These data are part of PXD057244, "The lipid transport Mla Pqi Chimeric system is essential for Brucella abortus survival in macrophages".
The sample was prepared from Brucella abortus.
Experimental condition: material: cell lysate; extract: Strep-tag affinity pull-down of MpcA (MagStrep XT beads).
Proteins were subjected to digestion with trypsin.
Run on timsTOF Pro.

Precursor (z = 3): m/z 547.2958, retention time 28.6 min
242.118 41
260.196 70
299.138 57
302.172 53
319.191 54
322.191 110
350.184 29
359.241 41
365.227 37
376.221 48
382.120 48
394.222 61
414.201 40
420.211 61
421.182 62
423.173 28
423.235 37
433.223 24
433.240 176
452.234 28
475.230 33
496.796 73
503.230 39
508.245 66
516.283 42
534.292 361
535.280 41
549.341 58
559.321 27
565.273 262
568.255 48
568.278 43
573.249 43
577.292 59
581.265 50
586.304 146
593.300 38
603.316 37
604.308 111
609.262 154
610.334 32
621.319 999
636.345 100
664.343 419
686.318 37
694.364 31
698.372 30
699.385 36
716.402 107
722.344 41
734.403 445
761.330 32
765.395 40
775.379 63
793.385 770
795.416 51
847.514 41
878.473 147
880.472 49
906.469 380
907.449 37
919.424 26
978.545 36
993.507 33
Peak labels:
319.191 y3
376.221 y4
433.240 y5
534.292 y6
621.319 y7
734.403 y8
322.191 b3
508.245 b5
565.273 b6
664.343 b7
793.385 b8
906.469 b9
604.308 b12^2+
302.172 y3-NH3
516.283 y6-H2O
603.316 y7-H2O
716.402 y8-H2O
775.379 b8-H2O
636.345 a7
765.395 a8
878.473 a9
Candidate peptides:
* ALHAN[Deamidated]GVEILSTGGTAK - fairly high, 95%
PTMs: deamidation on N5
Elemental formula: C70H118N20O25
Monoisotopic mass: 1638.8577 Da
Intensity explained: 70%
Bond coverage: 11 of 16
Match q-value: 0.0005
Protein: Bifunctional purine biosynthesis protein PurH (purH, Q57B71)
Residues: 35-51
Organism: Brucella abortus
Measured neutral mass: 1638.866 Da
Order not shown by the fragments: A1-H3, A4-N5, T15-K17